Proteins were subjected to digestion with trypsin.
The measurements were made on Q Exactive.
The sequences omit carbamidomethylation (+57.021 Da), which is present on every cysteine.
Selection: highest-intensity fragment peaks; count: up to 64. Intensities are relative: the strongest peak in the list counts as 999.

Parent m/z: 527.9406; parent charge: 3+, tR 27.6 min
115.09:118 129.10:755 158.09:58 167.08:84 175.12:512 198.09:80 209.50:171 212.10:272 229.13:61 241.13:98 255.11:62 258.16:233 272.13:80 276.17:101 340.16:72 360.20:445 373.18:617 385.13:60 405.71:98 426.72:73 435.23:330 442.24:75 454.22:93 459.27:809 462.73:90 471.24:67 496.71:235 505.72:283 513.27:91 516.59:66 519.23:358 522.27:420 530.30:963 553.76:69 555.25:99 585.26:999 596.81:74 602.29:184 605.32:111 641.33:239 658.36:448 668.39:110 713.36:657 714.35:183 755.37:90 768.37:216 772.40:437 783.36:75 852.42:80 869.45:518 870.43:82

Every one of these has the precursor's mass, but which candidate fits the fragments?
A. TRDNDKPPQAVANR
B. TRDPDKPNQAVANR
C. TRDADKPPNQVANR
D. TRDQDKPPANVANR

B
Matched b and y fragment ions: 9 for A, 15 for B, 6 for C and 6 for D.

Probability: 0.99
Matched peaks: 175.12 [y1 +R], 360.20 [y3 +AN], 459.27 [y4 +V], 530.30 [y5 +A], 658.36 [y6 +Q], 772.40 [y7 +N], 869.45 [y8 +P], 435.23 [y8^2], 605.32 [y11^2 +PDK], 258.16 [b2 +TR], 373.18 [b3 +D], 585.26 [b5 +PD], 713.36 [b6 +K], 405.71 [b7^2 +P], 462.73 [b8^2 +N], 158.09 [y1-NH3], 272.13 [y2-NH3], 442.24 [y4-NH3], 513.27 [y5-NH3], 641.33 [y6-NH3], 755.37 [y7-NH3], 852.42 [y8-NH3], 426.72 [y8-NH3^2], 596.81 [y11-NH3^2], 241.13 [b2-NH3], 454.22 [b8-NH3^2], 553.76 [b10-NH3^2], 522.27 [precursor-NH3^3], 212.10 [PN internal], 340.16 [PNQ internal]